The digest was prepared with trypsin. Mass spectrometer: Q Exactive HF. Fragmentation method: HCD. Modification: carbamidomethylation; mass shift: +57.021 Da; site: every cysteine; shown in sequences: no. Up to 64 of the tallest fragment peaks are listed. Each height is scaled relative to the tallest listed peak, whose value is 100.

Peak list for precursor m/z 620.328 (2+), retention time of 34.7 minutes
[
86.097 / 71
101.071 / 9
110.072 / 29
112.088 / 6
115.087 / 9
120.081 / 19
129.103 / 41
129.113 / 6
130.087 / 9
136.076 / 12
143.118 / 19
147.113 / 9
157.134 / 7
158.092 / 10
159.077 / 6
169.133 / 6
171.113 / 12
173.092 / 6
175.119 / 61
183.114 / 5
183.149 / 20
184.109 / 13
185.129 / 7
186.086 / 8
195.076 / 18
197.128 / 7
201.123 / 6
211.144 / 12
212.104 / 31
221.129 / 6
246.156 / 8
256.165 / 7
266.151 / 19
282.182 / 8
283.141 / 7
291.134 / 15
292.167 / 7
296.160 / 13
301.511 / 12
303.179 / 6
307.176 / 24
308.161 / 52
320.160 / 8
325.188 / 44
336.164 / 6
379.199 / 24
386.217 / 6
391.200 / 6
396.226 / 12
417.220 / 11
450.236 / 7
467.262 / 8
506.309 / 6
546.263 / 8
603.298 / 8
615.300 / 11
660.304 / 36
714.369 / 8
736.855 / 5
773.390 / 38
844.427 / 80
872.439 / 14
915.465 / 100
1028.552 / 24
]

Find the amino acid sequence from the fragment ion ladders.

The precursor at m/z 620.328 with charge 2+ has a neutral mass of 1238.641 Da.

Start at 19.018 (water plus a proton) and follow the y series from the C-terminus:
y1 175.119: +156.101 = R
y2 303.179: +128.060 = Q
y3 417.220: +114.041 = N
y4 546.263: +129.043 = E
y5 660.304: +114.041 = N
y6 773.390: +113.086 = L/I
y7 844.427: +71.037 = A
y8 915.465: +71.038 = A
y9 1028.552: +113.087 = L/I
Mass difference, last y ion to MH+: 211.10 = perhaps N + P (order unknown)

Starting from a proton (1.007), the b series reads from the N-terminus:
b2 212.104: +211.097 = perhaps N + P (order unknown)
b3 325.188: +113.084 = L/I
b4 396.226: +71.038 = A
b5 467.262: +71.036 = A

Together the steps give [gap 211.097]LAALNENQR, with each open stretch written as its mass. Mass does not tell L from I, so L stands for either.

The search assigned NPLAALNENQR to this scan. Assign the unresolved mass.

The gap of 211.097 is NP, calculated 211.096.
The peptide's calculated mass is 1238.637 Da.

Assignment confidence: 99%
Fragment assignments:
immonium L/I: 86.097
immonium Q: 101.071
immonium R-NH3: 112.088
immonium R: 129.113
internal LA-CO: 157.134
y1-NH3: 158.092
y1: 175.119
internal PL-CO: 183.149
a2: 184.109
internal LA: 185.129
b2-NH3: 195.076
internal PL: 211.144
b2: 212.104
internal LAA: 256.165
internal PLA: 282.182
y2: 303.179
b3-H2O: 307.176
b3-NH3: 308.161
b3: 325.188
b4-NH3: 379.199
b4: 396.226
y3: 417.220
b5-NH3: 450.236
b5: 467.262
y4: 546.263
y5: 660.304
y6: 773.390
y7: 844.427
y8: 915.465
y9: 1028.552